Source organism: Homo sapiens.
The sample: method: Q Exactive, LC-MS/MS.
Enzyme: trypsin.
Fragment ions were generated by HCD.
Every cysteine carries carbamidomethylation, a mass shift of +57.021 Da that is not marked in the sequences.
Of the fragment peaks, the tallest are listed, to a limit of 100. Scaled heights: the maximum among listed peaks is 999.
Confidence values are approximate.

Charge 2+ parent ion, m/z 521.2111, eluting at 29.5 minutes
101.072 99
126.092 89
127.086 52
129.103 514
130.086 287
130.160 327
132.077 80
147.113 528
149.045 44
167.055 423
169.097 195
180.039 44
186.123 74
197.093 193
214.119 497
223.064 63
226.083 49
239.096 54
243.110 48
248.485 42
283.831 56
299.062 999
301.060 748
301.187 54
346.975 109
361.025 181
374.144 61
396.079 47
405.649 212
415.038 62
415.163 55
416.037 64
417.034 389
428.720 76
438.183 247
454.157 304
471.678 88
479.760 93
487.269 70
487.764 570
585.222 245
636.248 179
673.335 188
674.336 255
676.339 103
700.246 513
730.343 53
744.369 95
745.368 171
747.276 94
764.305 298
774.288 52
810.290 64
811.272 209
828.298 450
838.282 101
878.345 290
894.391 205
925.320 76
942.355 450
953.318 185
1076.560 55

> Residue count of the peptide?
Its length is 8 residues.

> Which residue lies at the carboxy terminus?
K, lysine.

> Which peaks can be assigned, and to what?
101.072 Q immonium, 129.103 y1-H2O, 130.086 y1-NH3, 147.113 y1, 186.123 a2, 197.093 b2-NH3, 214.119 b2, 405.649 y6-H2O++, 438.183 y3, 471.678 y7++, 585.222 y4, 636.248 y5-CH4SO, 700.246 y5, 764.305 y6-CH4SO, 810.290 y6-H2O, 811.272 y6-NH3, 828.298 y6, 878.345 y7-CH4SO, 925.320 y7-NH3, 942.355 y7

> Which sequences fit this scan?
VNQDM(+15.99)CMK, probability 95%